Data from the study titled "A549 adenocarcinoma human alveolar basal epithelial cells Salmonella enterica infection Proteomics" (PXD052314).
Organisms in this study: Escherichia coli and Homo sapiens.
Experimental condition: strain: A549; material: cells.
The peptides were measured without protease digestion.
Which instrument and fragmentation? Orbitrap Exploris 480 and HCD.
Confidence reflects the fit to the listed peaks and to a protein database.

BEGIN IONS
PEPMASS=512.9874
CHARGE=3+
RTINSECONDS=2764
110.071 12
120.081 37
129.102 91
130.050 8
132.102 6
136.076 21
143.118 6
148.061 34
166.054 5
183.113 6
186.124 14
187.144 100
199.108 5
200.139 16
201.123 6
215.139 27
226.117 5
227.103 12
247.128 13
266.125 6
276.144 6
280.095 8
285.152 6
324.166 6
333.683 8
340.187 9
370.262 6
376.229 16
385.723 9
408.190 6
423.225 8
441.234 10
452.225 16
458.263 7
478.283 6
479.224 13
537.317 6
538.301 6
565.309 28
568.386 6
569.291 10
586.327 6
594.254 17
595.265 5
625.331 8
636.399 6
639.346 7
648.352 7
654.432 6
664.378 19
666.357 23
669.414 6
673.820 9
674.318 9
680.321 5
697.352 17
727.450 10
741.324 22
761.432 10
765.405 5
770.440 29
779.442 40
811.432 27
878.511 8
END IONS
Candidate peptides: {"AKAVGKVIPELNGKL": "45%", "AKAVGKVLPELNGKL": "45%"}
The sequence fits with Ile and with Leu.
Neutral mass: 1535.940 Da
Interpreted peaks (best match): y7 at 770.44; b2 at 200.14; y7++ at 385.72; y1 at 132.10; b2-NH3 at 183.11; b7 at 654.43; y13++ at 669.41
Another precursor seems to contribute: PELTQQVFDAKNM(ox)/3 at m/z 512.92, with y1 at 166.05; b2 at 227.10; y2 at 280.10; b3 at 340.19; y3 at 408.19; b4 at 441.23; b5 at 569.29; y5 at 594.25; b6 at 697.35; y6 at 741.32